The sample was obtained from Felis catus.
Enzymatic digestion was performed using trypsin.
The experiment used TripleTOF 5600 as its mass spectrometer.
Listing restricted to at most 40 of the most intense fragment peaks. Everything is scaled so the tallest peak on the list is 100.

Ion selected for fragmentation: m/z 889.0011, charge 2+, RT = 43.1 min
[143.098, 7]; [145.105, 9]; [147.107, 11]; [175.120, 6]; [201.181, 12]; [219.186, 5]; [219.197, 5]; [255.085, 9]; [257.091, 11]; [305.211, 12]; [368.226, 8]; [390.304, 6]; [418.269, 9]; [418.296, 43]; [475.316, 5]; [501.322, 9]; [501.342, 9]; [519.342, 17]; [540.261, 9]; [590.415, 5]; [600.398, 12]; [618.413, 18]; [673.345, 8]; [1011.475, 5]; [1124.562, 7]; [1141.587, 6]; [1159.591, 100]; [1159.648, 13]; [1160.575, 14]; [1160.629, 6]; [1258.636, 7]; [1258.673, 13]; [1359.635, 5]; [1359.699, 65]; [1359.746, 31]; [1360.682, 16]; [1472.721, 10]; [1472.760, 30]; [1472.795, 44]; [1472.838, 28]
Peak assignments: 175.120 -> y1 +R, 673.345 -> y5, 1159.591 -> y9, 1258.673 -> y10 +V, 1359.699 -> y11 +T, 418.296 -> b1 +(+304.21)-I, 519.342 -> b2 +T, 618.413 -> b3 +V, 368.226 -> y3-NH3, 1141.587 -> y9-H2O, 501.342 -> b2-H2O, 600.398 -> b3-H2O, 1472.760 -> b10-NH3, 390.304 -> a1, 590.415 -> a3, 305.211 -> intact tag
Likeliest peptide: (+304.21)-ITVPFLEQC(+57.02)PIR - probable, 90%
PTMs: an iTRAQ 8-plex tag on the N-terminus and carbamidomethylation on C9
Formula: C74[13C]7H133N20[15N]O21S
Monoisotopic mass: 1775.9911 Da
Error: -1.9 ppm
Explained intensity: 55%
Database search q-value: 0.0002
Protein match: Prolyl endopeptidase (PREP, A0ABI7VX42)
Residues: 70-81
Organism: Felis catus
Neutral mass: 1775.988 Da
Residues the ladder does not order: P4-E7, Q8-I11